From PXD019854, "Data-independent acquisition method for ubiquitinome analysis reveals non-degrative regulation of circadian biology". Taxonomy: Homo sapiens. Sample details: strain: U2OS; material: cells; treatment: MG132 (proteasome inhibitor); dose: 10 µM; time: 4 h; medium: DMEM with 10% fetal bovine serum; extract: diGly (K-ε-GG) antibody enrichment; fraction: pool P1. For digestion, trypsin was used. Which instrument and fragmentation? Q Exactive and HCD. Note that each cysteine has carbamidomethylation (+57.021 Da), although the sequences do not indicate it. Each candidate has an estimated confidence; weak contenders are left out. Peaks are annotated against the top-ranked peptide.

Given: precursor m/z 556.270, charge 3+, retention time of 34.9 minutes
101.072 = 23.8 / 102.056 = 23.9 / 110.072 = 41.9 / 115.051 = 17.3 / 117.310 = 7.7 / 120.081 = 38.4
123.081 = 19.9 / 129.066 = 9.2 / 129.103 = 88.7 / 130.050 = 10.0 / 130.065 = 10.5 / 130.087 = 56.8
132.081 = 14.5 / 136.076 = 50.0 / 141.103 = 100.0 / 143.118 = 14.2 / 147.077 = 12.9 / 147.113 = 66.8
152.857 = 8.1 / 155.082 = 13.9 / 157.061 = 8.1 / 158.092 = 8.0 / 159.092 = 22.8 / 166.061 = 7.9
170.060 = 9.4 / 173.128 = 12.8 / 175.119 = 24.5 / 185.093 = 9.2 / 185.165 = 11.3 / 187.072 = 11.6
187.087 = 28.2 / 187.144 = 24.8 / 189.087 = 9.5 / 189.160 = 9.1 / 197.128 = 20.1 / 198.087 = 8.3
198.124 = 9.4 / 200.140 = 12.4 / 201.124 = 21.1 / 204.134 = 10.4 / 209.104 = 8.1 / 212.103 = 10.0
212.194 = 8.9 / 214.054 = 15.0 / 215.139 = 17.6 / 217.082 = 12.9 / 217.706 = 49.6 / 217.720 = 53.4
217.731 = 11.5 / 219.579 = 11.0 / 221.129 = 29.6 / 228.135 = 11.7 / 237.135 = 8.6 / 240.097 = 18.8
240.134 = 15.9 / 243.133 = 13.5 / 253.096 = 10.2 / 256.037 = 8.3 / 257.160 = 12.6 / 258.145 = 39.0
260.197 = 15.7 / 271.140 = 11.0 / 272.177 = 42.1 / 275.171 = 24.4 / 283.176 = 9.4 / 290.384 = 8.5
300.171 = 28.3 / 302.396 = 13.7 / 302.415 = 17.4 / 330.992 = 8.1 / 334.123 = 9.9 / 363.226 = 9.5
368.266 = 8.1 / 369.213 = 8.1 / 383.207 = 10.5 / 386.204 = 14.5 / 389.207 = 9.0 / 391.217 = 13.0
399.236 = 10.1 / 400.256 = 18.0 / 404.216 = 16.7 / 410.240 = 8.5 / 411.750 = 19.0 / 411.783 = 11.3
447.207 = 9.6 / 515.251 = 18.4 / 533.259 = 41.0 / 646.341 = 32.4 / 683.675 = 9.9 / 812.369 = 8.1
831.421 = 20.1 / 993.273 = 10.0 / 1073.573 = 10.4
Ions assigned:
101.072  immonium Q
102.056  immonium E
129.103  y1-H2O
130.087  y1-NH3
147.113  y1
159.092  immonium W
257.160  y2-H2O
258.145  y2-NH3
272.177  a2
275.171  y2
300.171  b2
383.207  b3-CH4SO
386.204  y3-H2O
404.216  y3
447.207  b3
515.251  y4-H2O
533.259  y4
646.341  y5
831.421  y7
1073.573  y8
Leading candidate: LWM[+15.9949]M[+15.9949]K[+114.0429]GQIEEQK (prob. 0.99)
Modified residues: oxidation on M3, oxidation on M4 and a diglycine remnant of ubiquitin on K5; Molecular formula: C71H115N19O23S2; Intensity explained: 34%; Backbone bonds with an ion: 9 of 11; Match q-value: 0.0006; Taxon: Homo sapiens